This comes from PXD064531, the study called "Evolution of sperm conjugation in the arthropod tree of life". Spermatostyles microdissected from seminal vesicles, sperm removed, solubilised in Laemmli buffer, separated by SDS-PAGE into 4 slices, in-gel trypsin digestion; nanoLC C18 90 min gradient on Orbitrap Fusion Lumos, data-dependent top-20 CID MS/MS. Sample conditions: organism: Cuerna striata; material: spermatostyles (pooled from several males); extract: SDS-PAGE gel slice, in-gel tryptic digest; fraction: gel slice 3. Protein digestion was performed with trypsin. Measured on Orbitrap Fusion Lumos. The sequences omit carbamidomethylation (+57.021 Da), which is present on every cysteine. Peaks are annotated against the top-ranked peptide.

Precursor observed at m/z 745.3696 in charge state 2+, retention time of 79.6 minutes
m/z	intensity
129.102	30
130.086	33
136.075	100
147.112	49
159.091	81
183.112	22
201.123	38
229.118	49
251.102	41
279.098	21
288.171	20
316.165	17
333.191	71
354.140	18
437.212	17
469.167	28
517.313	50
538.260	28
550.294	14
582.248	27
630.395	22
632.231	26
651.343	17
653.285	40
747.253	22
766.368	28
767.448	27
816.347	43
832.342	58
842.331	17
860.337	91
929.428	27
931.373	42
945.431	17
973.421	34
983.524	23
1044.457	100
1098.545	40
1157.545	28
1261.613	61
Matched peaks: b9 at 1044.457, Imm-Y at 136.075, b7 at 860.337, Imm-W at 159.091, y2 at 333.191, y10 at 1261.613, a7 at 832.342, y4 at 517.313, b2 at 229.118, y1 at 147.112, internal DY-CO at 251.102, y9 at 1098.545, a2 at 201.123, b8 at 973.421, y1-NH3 at 130.086, y1-H2O at 129.102, b10 at 1157.545, internal DTDH at 469.167, y6 at 767.448, y8 at 983.524, y5 at 630.395, internal DY at 279.098, internal TDH at 354.140, a8 at 945.431, y2-NH3 at 316.165, b7-H2O at 842.331, internal DHIA at 437.212
Peptide candidates:
1. LDYDTDHIALWK (0.65)
2. LDYDTDHIAIWK (0.35)
I/L variants: identical fragment masses.
Precursor neutral mass: 1488.725 Da